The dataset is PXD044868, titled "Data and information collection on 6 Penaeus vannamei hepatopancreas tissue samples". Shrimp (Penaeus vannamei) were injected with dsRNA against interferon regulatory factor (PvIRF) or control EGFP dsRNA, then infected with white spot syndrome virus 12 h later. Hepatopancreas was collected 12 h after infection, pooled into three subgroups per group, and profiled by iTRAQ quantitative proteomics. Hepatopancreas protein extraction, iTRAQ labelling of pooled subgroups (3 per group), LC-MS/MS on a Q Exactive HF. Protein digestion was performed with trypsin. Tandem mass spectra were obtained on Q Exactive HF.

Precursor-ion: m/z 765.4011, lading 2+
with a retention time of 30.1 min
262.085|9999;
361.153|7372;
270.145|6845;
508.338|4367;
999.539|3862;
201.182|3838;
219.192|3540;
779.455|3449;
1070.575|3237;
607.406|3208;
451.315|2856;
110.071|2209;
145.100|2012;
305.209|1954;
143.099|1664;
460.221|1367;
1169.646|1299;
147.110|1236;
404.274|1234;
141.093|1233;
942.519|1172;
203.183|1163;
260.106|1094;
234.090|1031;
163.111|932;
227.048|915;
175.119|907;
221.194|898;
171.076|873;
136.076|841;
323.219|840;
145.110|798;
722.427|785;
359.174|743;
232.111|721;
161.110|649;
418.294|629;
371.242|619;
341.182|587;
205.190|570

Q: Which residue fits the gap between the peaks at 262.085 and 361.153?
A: Delta = 99.068; match: valine (V) (residue mass 99.068).

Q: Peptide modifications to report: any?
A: Yes, the following: carbamidomethylation on C2 and an iTRAQ 8-plex tag on K12.

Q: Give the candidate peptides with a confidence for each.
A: TC[+57.0215]VVAGYGDVGK[+304.2054]
ID confidence: confident

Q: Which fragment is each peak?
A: 262.085: b2; 361.153: b3; 508.338: y2; 999.539: y7; 779.455: y5; 1070.575: y8; 607.406: y3; 451.315: y1; 460.221: b4; 1169.646: y9; 942.519: y6; 260.106: int C[+57.0215]V; 234.090: a2; 136.076: immonium Y; 722.427: y4; 359.174: int C[+57.0215]VV; 232.111: int C[+57.0215]V-CO

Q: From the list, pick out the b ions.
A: b2, b3 and b4.

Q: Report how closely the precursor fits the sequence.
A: The error is +0.9 ppm relative to the theoretical m/z of 765.4004.

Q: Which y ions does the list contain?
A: y1, y2, y3, y4, y5, y6, y7, y8 and y9.